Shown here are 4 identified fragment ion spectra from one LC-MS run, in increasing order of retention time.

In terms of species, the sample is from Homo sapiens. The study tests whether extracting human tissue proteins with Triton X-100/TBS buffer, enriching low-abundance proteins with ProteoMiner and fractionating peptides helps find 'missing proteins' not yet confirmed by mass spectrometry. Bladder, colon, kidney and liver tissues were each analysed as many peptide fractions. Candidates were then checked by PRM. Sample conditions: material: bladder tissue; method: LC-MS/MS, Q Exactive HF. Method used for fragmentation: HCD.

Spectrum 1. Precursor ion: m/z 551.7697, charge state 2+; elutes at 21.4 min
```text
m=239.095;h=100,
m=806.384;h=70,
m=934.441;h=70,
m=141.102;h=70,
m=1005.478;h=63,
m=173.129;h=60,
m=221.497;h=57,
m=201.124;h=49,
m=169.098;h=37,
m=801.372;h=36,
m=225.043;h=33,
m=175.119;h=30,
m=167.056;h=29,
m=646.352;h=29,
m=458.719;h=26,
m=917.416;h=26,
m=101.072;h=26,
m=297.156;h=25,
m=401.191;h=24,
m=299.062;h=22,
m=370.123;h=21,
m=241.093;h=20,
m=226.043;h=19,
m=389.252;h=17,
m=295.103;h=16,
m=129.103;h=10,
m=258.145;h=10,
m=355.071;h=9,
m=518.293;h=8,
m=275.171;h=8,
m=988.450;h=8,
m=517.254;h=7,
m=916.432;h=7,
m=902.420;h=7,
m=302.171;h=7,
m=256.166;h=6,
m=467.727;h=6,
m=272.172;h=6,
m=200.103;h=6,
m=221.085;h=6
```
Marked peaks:
- y_1, 175.12
- y_3, 389.25
- y_4, 518.29
- y_5, 646.35
- y_6, 806.38
- y_7, 934.44
- y_7++, 467.73
- y_8, 1005.48
- b_2, 169.10
- b_3, 297.16
- y_7-H2O, 916.43
- y_7-NH3, 917.42
- y_7-H2O++, 458.72
- y_8-NH3, 988.45
- a_2, 141.10
- internal AQ, 200.10
- Imm-Q, 101.07
Possible identities:
1. PAQC(cam)QETIR [very strong]
Bond coverage: 7 of 8

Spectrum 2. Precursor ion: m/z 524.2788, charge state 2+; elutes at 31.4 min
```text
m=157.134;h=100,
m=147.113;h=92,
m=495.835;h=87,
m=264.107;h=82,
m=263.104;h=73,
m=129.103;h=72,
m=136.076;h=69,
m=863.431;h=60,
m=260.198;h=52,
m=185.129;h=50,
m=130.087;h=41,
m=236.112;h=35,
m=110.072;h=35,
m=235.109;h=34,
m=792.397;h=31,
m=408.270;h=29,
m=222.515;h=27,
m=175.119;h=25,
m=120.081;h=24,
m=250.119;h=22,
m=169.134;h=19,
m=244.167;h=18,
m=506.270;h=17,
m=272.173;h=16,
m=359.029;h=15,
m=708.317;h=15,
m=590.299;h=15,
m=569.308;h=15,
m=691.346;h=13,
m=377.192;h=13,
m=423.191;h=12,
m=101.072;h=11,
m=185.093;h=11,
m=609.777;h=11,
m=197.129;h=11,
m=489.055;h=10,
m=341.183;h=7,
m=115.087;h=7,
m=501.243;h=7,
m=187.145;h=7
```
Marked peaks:
- y_1, 147.11
- y_2, 244.17
- y_6, 590.30
- y_7, 691.35
- y_8, 792.40
- y_9, 863.43
- b_2, 185.13
- y_1-H2O, 129.10
- y_1-NH3, 130.09
- a_2, 157.13
Possible identities:
1. AIATTAMGSPK [very strong]
Bond coverage: 6 of 10

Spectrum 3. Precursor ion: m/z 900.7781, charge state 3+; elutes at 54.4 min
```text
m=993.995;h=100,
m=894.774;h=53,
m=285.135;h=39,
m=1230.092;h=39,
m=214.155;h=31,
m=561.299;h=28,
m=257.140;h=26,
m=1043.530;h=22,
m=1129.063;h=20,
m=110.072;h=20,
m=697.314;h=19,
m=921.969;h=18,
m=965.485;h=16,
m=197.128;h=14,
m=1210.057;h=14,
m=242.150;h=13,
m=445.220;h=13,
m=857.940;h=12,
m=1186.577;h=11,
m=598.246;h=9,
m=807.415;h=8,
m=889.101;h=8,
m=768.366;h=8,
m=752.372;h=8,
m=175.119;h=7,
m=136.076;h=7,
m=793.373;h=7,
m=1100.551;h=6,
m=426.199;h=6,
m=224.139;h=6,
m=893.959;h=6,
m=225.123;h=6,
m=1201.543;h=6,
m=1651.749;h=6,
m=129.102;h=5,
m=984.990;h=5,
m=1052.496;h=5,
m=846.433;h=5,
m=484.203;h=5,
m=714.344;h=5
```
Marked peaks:
- y_1, 175.12
- y_5, 561.30
- y_8, 846.43
- y_16++, 807.42
- y_17++, 857.94
- y_19++, 921.97
- y_20++, 965.49
- y_21++, 994.00
- y_22++, 1043.53
- y_23++, 1100.55
- y_24++, 1129.06
- y_25++, 1186.58
- y_26++, 1230.09
- b_2, 242.15
- b_7, 714.34
- y_21-H2O++, 984.99
- b_2-H2O, 224.14
- b_2-NH3, 225.12
- b_4-H2O, 426.20
- b_5-NH3, 484.20
- b_6-NH3, 598.25
- b_7-NH3, 697.31
- a_2, 214.16
- precursor-H2O+++, 894.77
Possible identities:
1. QLSDGNVGSGATGSRPEGLAAVDIGSER [strong]
Bond coverage: 13 of 27

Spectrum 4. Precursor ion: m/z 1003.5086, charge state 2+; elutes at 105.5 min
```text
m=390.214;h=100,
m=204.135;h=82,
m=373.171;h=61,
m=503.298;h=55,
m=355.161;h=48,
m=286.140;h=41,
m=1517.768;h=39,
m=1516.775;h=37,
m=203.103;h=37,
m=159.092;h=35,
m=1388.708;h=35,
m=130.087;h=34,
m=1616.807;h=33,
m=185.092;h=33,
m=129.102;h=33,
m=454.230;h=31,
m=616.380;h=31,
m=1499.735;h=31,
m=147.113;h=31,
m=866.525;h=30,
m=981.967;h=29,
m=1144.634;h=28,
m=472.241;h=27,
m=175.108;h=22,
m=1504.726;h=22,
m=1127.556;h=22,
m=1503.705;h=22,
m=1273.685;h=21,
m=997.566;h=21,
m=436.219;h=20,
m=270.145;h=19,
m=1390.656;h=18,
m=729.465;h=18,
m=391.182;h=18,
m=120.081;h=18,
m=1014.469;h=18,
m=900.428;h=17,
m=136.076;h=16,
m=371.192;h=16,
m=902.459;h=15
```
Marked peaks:
- y_1, 147.11
- y_2, 204.14
- y_3, 390.21
- y_4, 503.30
- y_5, 616.38
- y_6, 729.47
- y_7, 866.53
- y_8, 997.57
- y_9, 1144.63
- y_10, 1273.69
- y_11, 1388.71
- y_12, 1516.78
- y_15++, 902.46
- b_2, 203.10
- b_4, 391.18
- b_13, 1503.71
- b_14, 1616.81
- y_1-H2O, 129.10
- y_1-NH3, 130.09
- y_12-NH3, 1499.74
- b_2-H2O, 185.09
- b_3-H2O, 286.14
- b_4-H2O, 373.17
- b_5-H2O, 472.24
- a_2, 175.11
- Imm-F, 120.08
- Imm-W, 159.09
- y_12 M+1, 1517.77
Possible identities:
1. TTTSVQDEFMHLLLWGK [very strong]
Bond coverage: 14 of 16